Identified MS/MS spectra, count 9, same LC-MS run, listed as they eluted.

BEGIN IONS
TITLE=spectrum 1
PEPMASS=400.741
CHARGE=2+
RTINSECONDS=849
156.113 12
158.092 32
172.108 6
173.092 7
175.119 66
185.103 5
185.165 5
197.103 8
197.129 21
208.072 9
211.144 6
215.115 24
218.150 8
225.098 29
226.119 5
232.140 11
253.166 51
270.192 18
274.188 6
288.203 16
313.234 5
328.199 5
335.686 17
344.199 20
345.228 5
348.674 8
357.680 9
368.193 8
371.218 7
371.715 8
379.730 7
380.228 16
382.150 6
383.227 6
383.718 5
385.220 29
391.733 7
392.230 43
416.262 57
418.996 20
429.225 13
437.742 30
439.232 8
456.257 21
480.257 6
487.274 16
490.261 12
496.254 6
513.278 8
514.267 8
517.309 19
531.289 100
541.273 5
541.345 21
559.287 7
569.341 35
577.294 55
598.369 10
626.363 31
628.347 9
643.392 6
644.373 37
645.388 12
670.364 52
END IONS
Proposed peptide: IRDAIGR, probability 99%
Theoretical neutral mass: 799.4664 Da
Residues the ladder does not order: none
Peak labels: 175.12 is y_1 +R, 232.14 is y_2 +G, 345.23 is y_3 +I, 416.26 is y_4 +A, 531.29 is y_5 +D, 344.20 is y_6 2+ +R, 270.19 is b_2 +IR, 385.22 is b_3 +D, 456.26 is b_4 +A, 569.34 is b_5 +I, 626.36 is b_6 +G, 158.09 is y_1-NH3, 215.12 is y_2-NH3, 328.20 is y_3-NH3, 513.28 is y_5-H2O, 514.27 is y_5-NH3, 670.36 is y_6-NH3, 335.69 is y_6-NH3 2+, 253.17 is b_2-NH3, 368.19 is b_3-NH3, 439.23 is b_4-NH3, 541.35 is a_5, 598.37 is a_6, 391.73 is precursor-H2O 2+, 392.23 is precursor-NH3 2+

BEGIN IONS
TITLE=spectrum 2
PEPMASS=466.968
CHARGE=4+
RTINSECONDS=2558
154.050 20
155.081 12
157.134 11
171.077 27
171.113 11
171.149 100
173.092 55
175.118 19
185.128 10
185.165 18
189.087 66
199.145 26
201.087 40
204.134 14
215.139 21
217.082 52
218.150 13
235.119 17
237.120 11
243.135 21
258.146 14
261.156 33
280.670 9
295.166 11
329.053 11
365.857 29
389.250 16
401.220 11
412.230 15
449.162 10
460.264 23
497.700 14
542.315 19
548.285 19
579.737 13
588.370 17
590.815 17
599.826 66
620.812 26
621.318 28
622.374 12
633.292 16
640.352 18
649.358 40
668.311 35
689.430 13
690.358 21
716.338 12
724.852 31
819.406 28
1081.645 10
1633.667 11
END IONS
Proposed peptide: SEAELAEDHTC[Carbamidomethyl]PIHQK, probability 90%
Theoretical neutral mass: 1863.8421 Da
Residues the ladder does not order: S1-E2, A3-E4, A6-C11, P12-I13, H14-K16
Peak labels: 412.23 is y_3 +HQK, 622.37 is y_5 +PI, 668.31 is y_11 2+, 724.85 is y_12 2+ +L, 217.08 is b_2 +SE, 258.15 is y_2-NH3, 716.34 is y_12-NH3 2+, 189.09 is a_2

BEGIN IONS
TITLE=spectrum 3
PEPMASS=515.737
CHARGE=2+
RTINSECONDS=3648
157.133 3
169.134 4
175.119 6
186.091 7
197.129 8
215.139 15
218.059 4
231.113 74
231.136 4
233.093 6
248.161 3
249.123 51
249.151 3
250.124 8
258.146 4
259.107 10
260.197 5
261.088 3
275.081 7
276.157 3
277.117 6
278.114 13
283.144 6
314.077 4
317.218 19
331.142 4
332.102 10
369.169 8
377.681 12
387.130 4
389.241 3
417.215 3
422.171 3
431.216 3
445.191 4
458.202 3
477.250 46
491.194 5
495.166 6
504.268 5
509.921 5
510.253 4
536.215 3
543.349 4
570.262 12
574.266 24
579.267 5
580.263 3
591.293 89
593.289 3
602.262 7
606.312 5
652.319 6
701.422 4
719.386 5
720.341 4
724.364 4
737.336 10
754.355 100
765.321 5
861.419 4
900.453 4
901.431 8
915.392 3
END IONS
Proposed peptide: EFYNC[Carbamidomethyl]GLK, probability 99%
Theoretical neutral mass: 1029.4590 Da
Residues the ladder does not order: L7-K8
Peak labels: 260.20 is y_2 +LK, 317.22 is y_3 +G, 477.25 is y_4 +C[Carbamidomethyl], 591.29 is y_5 +N, 754.36 is y_6 +Y, 377.68 is y_6 2+, 901.43 is y_7 +F, 277.12 is b_2 +EF, 574.27 is y_5-NH3, 737.34 is y_6-NH3, 369.17 is y_6-NH3 2+, 259.11 is b_2-H2O, 422.17 is b_3-H2O, 536.22 is b_4-H2O, 249.12 is a_2, 218.06 is int C[Carbamidomethyl]G, 275.08 is int NC[Carbamidomethyl], 278.11 is int YN, 331.14 is int C[Carbamidomethyl]GL, 332.10 is int NC[Carbamidomethyl]G, 495.17 is int YNC[Carbamidomethyl]G

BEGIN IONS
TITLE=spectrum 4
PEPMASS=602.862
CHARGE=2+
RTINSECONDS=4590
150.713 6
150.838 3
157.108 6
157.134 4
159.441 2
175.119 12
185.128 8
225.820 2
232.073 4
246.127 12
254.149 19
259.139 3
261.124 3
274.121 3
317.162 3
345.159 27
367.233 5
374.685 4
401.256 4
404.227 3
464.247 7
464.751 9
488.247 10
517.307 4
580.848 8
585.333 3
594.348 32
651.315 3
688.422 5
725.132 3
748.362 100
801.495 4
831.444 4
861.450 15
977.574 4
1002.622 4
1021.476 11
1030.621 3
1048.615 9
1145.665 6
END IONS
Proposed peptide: RAFTLVLQTR, probability 99%
Theoretical neutral mass: 1203.7088 Da
Residues the ladder does not order: F3-V6, Q8-T9
Peak labels: 175.12 is y_1 +R, 404.23 is y_3 +QT, 517.31 is y_4 +L, 977.57 is y_8, 1048.62 is y_9 +A, 688.42 is b_6, 801.50 is b_7 +L, 401.26 is b_7 2+, 1030.62 is b_9 +QT, 157.11 is y_1-H2O, 259.14 is y_2-NH3, 594.35 is precursor-NH3 2+
Apparently also in the isolation window: IAC[Carbamidomethyl]LPYPSER (2+), giving 185.13 is b_2, 345.16 is b_3, 488.25 is y_4, 651.32 is y_5, 748.36 is y_6, 861.45 is y_7, 1021.48 is y_8

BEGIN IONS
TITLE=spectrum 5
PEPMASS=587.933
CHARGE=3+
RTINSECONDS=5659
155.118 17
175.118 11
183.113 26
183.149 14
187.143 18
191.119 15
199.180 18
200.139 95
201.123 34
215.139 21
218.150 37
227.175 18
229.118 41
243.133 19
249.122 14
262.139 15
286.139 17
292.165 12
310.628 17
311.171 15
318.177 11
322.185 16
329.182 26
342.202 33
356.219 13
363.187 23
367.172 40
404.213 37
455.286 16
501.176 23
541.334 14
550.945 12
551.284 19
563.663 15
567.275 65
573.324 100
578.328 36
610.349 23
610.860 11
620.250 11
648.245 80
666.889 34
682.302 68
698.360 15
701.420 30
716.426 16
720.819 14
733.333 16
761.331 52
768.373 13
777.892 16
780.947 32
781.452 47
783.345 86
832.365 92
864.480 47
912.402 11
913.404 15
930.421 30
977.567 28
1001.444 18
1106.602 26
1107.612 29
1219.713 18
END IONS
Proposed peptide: M[Oxidation]SHEFIAFTDYGEAK, probability 98%
Theoretical neutral mass: 1760.7716 Da
Residues the ladder does not order: M1-E4, G12-E13, A14-K15
Peak labels: 218.15 is y_2 +AK, 404.21 is y_4 +GE, 567.28 is y_5 +Y, 682.30 is y_6 +D, 783.35 is y_7 +T, 930.42 is y_8 +F, 1001.44 is y_9 +A, 501.18 is b_4, 648.25 is b_5 +F, 761.33 is b_6 +I, 832.37 is b_7 +A, 201.12 is y_2-NH3, 329.18 is y_3-H2O, 912.40 is y_8-H2O, 913.40 is y_8-NH3, 620.25 is a_5, 733.33 is a_6
Apparently also in the isolation window: AKEVLLEIYKPITDK (3+), giving 200.14 is b_2, 262.14 is y_2, 363.19 is y_3, 541.33 is b_5, 573.32 is y_5, 701.42 is y_6, 864.48 is y_7, 977.57 is y_8, 1106.60 is y_9

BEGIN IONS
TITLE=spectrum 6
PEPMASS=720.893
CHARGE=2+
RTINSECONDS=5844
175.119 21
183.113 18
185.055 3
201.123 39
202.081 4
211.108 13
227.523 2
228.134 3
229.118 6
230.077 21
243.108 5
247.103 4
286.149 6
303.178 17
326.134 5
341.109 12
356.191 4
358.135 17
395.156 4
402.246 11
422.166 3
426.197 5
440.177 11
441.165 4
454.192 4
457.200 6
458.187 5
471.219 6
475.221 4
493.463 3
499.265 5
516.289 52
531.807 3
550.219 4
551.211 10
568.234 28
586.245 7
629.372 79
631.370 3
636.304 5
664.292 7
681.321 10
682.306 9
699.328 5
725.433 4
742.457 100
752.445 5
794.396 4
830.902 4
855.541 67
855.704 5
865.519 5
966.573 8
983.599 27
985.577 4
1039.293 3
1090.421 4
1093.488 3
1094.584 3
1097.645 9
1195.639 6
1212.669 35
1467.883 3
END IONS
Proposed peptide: EVDNQLLLNVQR, probability 99%
Theoretical neutral mass: 1439.7732 Da
Residues the ladder does not order: E1-V2
Peak labels: 175.12 is y_1 +R, 303.18 is y_2 +Q, 402.25 is y_3 +V, 516.29 is y_4 +N, 629.37 is y_5 +L, 742.46 is y_6 +L, 855.54 is y_7 +L, 983.60 is y_8 +Q, 1097.65 is y_9 +N, 1212.67 is y_10 +D, 229.12 is b_2 +EV, 458.19 is b_4 +DN, 586.25 is b_5 +Q, 699.33 is b_6 +L, 286.15 is y_2-NH3, 499.27 is y_4-NH3, 725.43 is y_6-NH3, 966.57 is y_8-NH3, 1195.64 is y_10-NH3, 211.11 is b_2-H2O, 326.13 is b_3-H2O, 440.18 is b_4-H2O, 441.17 is b_4-NH3, 568.23 is b_5-H2O, 681.32 is b_6-H2O, 682.31 is b_6-NH3, 794.40 is b_7-H2O, 201.12 is a_2, 202.08 is int DN-CO, 228.13 is int LN, 230.08 is int DN, 243.11 is int NQ, 356.19 is int NQL, 358.14 is int DNQ, 457.20 is int VDNQ, 471.22 is int DNQL

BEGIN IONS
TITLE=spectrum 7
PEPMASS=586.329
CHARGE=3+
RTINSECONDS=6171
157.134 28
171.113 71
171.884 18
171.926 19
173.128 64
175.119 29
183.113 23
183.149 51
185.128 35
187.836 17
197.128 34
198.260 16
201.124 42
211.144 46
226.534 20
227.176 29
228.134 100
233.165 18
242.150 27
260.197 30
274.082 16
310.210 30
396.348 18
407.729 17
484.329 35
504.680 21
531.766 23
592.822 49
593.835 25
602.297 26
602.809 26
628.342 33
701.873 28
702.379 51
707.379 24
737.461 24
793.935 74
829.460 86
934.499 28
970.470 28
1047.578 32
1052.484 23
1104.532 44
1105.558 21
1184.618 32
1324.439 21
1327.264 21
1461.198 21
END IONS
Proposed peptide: VAALFAHLYERPEIK, probability 99%
Theoretical neutral mass: 1755.9672 Da
Residues the ladder does not order: Y9-E13, I14-K15
Peak labels: 260.20 is y_2 +IK, 934.50 is y_7, 1047.58 is y_8 +L, 592.82 is y_9 2+ +H, 628.34 is y_10 2+ +A, 701.87 is y_11 2+ +F, 793.94 is y_13 2+ +AL, 829.46 is y_14 2+ +A, 171.11 is b_2 +VA, 242.15 is b_3 +A

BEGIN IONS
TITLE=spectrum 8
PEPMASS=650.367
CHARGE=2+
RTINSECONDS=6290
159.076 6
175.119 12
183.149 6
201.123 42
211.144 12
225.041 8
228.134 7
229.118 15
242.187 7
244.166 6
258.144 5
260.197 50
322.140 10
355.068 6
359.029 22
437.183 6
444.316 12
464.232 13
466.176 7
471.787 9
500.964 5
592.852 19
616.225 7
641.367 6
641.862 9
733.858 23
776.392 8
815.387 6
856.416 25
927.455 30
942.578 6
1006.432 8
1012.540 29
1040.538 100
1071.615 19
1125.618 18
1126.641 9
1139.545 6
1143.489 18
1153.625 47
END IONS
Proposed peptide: DIENLRDAILK, probability 99%
Theoretical neutral mass: 1298.7194 Da
Residues the ladder does not order: N4-D7
Peak labels: 260.20 is y_2 +LK, 444.32 is y_4 +AI, 942.58 is y_8, 471.79 is y_8 2+, 1071.62 is y_9 +E, 592.85 is y_10 2+ +I, 229.12 is b_2 +DI, 856.42 is b_7, 927.46 is b_8 +A, 464.23 is b_8 2+, 1040.54 is b_9 +I, 1153.63 is b_10 +L, 242.19 is y_2-H2O, 201.12 is a_2, 1012.54 is a_9, 1125.62 is a_10, 641.37 is precursor-H2O 2+, 641.86 is precursor-NH3 2+, 228.13 is int NL

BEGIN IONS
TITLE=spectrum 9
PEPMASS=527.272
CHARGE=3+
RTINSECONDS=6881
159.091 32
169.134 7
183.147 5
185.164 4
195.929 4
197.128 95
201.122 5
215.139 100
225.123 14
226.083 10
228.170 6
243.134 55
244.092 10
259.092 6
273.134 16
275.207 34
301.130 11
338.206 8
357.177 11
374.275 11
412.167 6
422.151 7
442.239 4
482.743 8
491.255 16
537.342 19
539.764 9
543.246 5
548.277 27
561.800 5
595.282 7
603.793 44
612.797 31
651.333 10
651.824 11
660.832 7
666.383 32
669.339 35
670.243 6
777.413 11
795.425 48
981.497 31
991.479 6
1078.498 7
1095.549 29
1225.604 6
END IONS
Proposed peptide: EILENWEEYVKK, probability 99%
Theoretical neutral mass: 1578.7930 Da
Residues the ladder does not order: E1-I2
Peak labels: 275.21 is y_2 +KK, 374.28 is y_3 +V, 537.34 is y_4 +Y, 666.38 is y_5 +E, 795.43 is y_6 +E, 981.50 is y_7 +W, 491.26 is y_7 2+, 1095.55 is y_8 +N, 548.28 is y_8 2+, 612.80 is y_9 2+ +E, 669.34 is y_10 2+ +L, 243.13 is b_2 +EI, 777.41 is y_6-H2O, 482.74 is y_7-NH3 2+, 539.76 is y_8-NH3 2+, 603.79 is y_9-H2O 2+, 660.83 is y_10-NH3 2+, 225.12 is b_2-H2O, 338.21 is b_3-H2O, 215.14 is a_2, 226.08 is int EN-H2O, 228.17 is int VK, 244.09 is int EN, 259.09 is int EE, 273.13 is int NW-CO, 301.13 is int NW, 357.18 is int LEN, 159.09 is W immonium

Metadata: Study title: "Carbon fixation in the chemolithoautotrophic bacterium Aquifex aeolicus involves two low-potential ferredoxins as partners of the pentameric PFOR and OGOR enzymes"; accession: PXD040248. The sample is from Aquifex aeolicus. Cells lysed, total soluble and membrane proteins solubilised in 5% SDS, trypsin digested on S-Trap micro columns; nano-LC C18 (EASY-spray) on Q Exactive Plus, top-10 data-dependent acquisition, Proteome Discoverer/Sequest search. Experimental condition: strain: VF5; material: cells; medium: SME mineral medium with H2/CO2 and thiosulfate; time: late exponential phase; extract: soluble fraction. Proteins were proteolysed with trypsin. The technique used to fragment the peptides was HCD.